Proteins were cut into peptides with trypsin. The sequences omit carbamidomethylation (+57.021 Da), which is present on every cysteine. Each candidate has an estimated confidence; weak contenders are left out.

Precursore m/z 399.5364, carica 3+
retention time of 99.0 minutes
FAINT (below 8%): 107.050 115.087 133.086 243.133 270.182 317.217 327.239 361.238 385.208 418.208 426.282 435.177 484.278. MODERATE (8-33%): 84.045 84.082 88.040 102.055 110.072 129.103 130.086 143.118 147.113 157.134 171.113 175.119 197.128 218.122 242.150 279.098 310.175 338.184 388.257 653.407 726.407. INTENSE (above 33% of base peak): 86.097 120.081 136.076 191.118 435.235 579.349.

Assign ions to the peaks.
[(175.119, "y1"), (338.184, "y2"), (435.235, "y3"), (218.122, "y3 2+"), (171.113, "b2"), (242.150, "b3"), (484.278, "b5"), (418.208, "y3-NH3"), (143.118, "a2"), (243.133, "internal-IE"), (279.098, "internal-YD"), (385.208, "internal-AAIE"), (84.045, "imm(E-H2O)"), (86.097, "imm(L/I)"), (88.040, "imm(D)"), (102.055, "imm(E)"), (136.076, "imm(Y)")]

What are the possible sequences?
#1 VAAIEYDPYR | high, 99%

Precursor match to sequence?
Error 0.0 ppm vs. calculated m/z 399.5364.

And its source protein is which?
Large ribosomal subunit protein uL2 (rplB, P56030, Helicobacter pylori), residues 78 to 87.

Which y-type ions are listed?
y1, y2 and y3.

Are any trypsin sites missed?
No, none.